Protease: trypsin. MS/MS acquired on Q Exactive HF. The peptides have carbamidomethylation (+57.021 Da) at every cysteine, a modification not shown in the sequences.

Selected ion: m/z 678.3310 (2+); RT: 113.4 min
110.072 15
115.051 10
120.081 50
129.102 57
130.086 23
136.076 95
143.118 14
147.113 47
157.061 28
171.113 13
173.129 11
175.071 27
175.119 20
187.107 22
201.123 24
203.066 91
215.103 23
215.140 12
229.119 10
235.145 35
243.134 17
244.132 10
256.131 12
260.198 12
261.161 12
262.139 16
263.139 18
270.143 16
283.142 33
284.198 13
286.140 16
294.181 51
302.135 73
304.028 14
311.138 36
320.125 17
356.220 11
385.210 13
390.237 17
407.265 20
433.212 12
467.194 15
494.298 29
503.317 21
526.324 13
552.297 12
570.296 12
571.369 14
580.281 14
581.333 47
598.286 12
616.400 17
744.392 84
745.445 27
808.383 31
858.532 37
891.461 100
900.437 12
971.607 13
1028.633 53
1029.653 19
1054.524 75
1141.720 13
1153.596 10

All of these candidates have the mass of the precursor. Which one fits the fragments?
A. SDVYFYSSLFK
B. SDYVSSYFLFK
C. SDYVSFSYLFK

Answer: A

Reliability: 0.99
Peak annotations: y1 (147.113) | y2 (294.181) | y3 (407.265) | y4 (494.298) | y5 (581.333) | y6 (744.392) | y7 (891.461) | y8 (1054.524) | y9 (1153.596) | b2 (203.066) | b3 (302.135) | y1-H2O (129.102) | y1-NH3 (130.086) | y3-NH3 (390.237) | a2 (175.071) | int SL-CO (173.129) | int DV-CO (187.107) | int SL (201.123) | int DV (215.103) | int VY-CO (235.145) | int LF (261.161) | int VY (263.139) | int YF-CO (283.142) | int YF (311.138) | imm(F) (120.081) | imm(Y) (136.076)